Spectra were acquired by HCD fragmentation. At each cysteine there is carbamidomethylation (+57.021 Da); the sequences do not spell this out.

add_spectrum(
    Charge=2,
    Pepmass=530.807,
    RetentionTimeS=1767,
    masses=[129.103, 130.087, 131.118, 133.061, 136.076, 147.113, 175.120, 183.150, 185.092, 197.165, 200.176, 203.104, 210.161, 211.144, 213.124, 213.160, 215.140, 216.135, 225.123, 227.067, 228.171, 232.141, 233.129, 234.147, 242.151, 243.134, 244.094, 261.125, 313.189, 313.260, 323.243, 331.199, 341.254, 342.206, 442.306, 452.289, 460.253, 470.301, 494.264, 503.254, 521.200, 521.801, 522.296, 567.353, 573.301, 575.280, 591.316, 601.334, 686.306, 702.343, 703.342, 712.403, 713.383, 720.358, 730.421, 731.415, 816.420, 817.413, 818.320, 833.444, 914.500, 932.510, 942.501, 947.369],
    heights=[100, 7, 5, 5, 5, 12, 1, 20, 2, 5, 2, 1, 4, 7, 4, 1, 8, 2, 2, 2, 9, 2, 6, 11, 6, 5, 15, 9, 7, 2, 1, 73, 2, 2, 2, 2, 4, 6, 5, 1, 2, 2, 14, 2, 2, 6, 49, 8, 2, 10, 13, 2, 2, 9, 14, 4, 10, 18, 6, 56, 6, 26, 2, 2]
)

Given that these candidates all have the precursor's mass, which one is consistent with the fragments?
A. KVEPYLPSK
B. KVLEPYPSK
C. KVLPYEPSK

B (KVLEPYPSK). Matched b and y ion counts: 8 for A, 14 for B and 10 for C.

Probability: 0.99
Fragment matches:
y1-H2O+	129.103
y3+	331.199
y7+	833.444
y5+	591.316
y8+	932.510
b6+	730.421
precursor-NH3++	522.296
y6-NH3+	703.342
y1+	147.113
y2+	234.147
y6-H2O+	702.343
y7-NH3+	816.420
b2+	228.171
y6+	720.358
int(PY)	261.125
int(LE-CO)	215.140
b2-NH3+	211.144
y3-H2O+	313.189
y1-NH3+	130.087
b8+	914.500
int(PY-CO)	233.129
b4+	470.301
y4+	494.264
Y immonium	136.076
int(LE)	243.134
b2-H2O+	210.161
y5-H2O+	573.301
b3+	341.254
precursor-H2O++	521.801
a2+	200.176
b5+	567.353
a4+	442.306
int(PS)	185.092
b6-H2O+	712.403
int(VLE)	342.206
int(LE-H2O)	225.123
y2-H2O+	216.135
b4-H2O+	452.289
a3+	313.260
b6-NH3+	713.383
int(VL)	213.160
int(LEPY)	503.254
b3-H2O+	323.243